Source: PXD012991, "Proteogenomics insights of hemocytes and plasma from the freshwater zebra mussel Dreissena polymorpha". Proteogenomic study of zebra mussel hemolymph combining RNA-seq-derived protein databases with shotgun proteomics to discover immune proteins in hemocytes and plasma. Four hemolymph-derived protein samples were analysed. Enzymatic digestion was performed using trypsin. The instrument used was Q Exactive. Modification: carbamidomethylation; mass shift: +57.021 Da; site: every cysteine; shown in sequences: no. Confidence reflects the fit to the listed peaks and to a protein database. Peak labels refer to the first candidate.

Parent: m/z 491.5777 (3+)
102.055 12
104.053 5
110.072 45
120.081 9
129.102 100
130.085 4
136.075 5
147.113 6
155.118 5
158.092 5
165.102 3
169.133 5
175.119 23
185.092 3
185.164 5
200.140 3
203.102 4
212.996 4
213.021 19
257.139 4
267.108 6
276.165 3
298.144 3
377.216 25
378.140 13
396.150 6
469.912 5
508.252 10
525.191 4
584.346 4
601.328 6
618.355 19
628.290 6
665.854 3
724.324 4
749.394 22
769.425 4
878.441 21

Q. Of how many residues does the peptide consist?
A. 12 residues long.

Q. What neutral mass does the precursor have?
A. The m/z less the proton mass (1.00728), all multiplied by 3, is 1471.711 Da.

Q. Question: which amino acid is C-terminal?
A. Arginine, symbol R.

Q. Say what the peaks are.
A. {"175.119": "y1", "276.165": "y2", "377.216": "y3", "618.355": "y5", "749.394": "y6", "878.441": "y7", "508.252": "y8^2", "200.140": "b2", "298.144": "b5^2", "724.324": "b6", "158.092": "y1-NH3", "601.328": "y5-NH3", "628.290": "y10-H2O^2", "185.092": "internal-TT-H2O", "203.102": "internal-TT", "267.108": "internal-EH", "378.140": "internal-EEH-H2O", "396.150": "internal-EEH", "525.191": "internal-EEHE", "102.055": "immonium E", "104.053": "immonium M", "110.072": "immonium H"}

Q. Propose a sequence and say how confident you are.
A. AKEEHEMQITTR (very high)